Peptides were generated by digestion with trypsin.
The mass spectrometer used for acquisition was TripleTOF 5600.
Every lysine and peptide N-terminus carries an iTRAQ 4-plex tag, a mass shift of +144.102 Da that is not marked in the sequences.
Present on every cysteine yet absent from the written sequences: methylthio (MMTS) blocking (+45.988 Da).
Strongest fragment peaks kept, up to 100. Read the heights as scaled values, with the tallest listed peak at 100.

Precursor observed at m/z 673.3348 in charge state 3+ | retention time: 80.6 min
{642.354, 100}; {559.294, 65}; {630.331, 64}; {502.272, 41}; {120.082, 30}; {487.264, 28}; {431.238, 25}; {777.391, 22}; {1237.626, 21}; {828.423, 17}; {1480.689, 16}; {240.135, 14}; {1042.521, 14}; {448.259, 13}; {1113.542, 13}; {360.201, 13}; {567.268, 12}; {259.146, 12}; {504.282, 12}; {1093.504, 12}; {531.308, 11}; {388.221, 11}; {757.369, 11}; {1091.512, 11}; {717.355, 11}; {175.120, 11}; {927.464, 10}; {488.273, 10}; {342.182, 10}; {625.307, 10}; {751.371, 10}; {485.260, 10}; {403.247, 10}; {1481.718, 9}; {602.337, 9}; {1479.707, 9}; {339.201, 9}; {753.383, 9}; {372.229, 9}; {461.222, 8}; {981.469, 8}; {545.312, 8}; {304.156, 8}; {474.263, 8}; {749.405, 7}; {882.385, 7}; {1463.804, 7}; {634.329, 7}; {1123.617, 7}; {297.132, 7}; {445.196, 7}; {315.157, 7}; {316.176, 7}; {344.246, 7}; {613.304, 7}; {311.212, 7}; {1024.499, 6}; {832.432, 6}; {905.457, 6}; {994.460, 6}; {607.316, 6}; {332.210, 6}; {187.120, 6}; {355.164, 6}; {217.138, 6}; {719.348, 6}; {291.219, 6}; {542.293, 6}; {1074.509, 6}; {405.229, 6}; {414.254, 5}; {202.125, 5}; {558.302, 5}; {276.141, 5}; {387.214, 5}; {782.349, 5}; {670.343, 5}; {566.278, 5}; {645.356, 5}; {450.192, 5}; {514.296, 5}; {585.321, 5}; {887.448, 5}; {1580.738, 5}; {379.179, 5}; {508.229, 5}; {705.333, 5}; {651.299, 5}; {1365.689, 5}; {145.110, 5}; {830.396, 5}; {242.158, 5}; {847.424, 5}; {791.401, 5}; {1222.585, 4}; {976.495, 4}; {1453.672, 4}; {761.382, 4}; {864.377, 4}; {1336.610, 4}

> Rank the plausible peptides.
1. GGTAQAFQADVADPAAVER (prob. 0.99)

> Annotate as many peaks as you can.
imm. F 120.082
cleaved tag 145.110
y1 175.120
int. PAA 240.135
y2 304.156
a3 332.210
int. PAAV 339.201
b3 360.201
b4 431.238
y4 474.263
y5 545.312
b5 559.294
a6 602.337
b6-17 613.304
b6 630.331
y6 642.354
a7 749.405
y7 757.369
b7 777.391
y8 828.423
b8-18 887.448
b8 905.457
b9 976.495
y10-18 1024.499
y10 1042.521
b10-17 1074.509
b10 1091.512
y11 1113.542